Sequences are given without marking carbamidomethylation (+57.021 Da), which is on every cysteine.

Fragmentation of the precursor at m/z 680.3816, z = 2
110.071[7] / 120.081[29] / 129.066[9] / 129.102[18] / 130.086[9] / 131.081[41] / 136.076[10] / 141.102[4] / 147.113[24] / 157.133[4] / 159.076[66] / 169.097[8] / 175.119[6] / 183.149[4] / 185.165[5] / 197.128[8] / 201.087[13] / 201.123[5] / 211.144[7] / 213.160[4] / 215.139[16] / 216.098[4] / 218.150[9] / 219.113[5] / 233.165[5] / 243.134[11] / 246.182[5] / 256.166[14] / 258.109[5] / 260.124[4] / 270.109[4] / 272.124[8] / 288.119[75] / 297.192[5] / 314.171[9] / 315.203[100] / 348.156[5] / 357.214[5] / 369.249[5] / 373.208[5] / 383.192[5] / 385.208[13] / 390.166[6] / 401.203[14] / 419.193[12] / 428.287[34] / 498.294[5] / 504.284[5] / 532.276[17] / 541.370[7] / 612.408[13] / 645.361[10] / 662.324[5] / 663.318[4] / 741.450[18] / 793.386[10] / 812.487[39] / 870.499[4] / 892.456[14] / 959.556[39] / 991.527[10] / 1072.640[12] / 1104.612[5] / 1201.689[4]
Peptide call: SAELFAEAILPAK
Estimated probability: 99%
Mods: none
Chemical formula: C63H102N14O19
Monoisotopic mass: 1358.7446 Da
Backbone bonds with an ion: 11 of 12
Species: Dehalobacter restrictus
Measured neutral mass: 1358.749 Da
Stretches of unproven order: S1-A2
Ion assignments: F immonium at 120.081; y1-H2O at 129.102; y1-NH3 at 130.086; a2 at 131.081; internal PA-CO at 141.102; y1 at 147.113; b2 at 159.076; internal PA at 169.097; internal LP-CO at 183.149; internal AE at 201.087; y2-NH3 at 201.123; internal LP at 211.144; internal EL-CO at 215.139; y2 at 218.150; internal FA at 219.113; internal EL at 243.134; a3 at 260.124; b3-H2O at 270.109; internal AEA at 272.124; b3 at 288.119; y3-H2O at 297.192; internal AEL at 314.171; y3 at 315.203; internal FAE at 348.156; a4 at 373.208; b4-H2O at 383.192; internal AEAI at 385.208; b4 at 401.203; internal FAEA at 419.193; y4 at 428.287; y5 at 541.370; y6 at 612.408; y7 at 741.450; y8 at 812.487; y9 at 959.556; y10 at 1072.640; y11 at 1201.689

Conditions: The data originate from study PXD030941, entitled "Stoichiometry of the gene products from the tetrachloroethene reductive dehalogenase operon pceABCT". organism=Dehalobacter restrictus. enzyme=trypsin. Which instrument and fragmentation? Orbitrap Exploris 480 and HCD.